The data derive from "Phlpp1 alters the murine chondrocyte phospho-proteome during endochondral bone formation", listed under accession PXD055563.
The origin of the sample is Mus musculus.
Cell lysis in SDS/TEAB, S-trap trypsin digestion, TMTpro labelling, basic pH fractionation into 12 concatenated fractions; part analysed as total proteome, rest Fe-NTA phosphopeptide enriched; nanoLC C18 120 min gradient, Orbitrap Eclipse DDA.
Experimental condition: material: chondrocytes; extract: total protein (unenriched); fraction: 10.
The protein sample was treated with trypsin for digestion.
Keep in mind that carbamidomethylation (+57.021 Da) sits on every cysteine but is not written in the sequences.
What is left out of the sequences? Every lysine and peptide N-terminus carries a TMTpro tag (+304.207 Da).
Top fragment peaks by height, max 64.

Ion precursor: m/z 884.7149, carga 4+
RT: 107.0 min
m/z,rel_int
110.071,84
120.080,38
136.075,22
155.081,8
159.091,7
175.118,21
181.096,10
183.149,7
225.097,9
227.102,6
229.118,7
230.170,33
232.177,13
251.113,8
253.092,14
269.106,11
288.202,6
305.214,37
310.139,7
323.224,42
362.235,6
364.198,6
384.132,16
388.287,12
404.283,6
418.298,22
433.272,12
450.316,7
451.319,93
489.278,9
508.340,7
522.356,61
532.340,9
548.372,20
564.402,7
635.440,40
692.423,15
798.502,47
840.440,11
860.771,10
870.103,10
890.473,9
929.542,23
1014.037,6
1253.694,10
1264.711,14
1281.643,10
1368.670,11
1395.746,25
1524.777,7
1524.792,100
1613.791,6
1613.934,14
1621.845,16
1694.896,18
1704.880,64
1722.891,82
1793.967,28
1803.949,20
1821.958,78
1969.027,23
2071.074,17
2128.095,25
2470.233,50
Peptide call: QVQRPGFFMEPTVFTGVEDHMYLAK
Certainty: 0.99
PTMs: only the fixed ones; Elemental formula: C150[13C]14H249N35[15N]4O43S2; Theoretical neutral mass: 3534.8289 Da; Precursor mass error: +0.5 ppm; Source protein: Mitochondrial 10-formyltetrahydrofolate dehydrogenase (Aldh1l2, Q8K009); Protein positions: 799-823; Residues the ladder does not order: Q3-F8, T15-D19
Assignments:
1524.792: b10+
451.319: y1+
110.071: imm(H)
1722.891: b12+
1821.958: b13+
1704.880: b12-H2O+
522.356: y2+
2470.233: b19+
798.502: y4+
635.440: y3+
120.080: imm(F)
305.214: tag ion
1793.967: a13+
1395.746: b9+
929.542: y5+
1969.027: b14+
136.075: imm(Y)
1803.949: b13-H2O+
1694.896: a12+
384.132: internal DHM
1621.845: b11+
253.092: internal DH
1264.711: b8+
433.272: b1+
269.106: internal HM
225.097: internal DH-CO
532.340: b2+
155.081: internal PG
229.118: internal VE
227.102: internal EP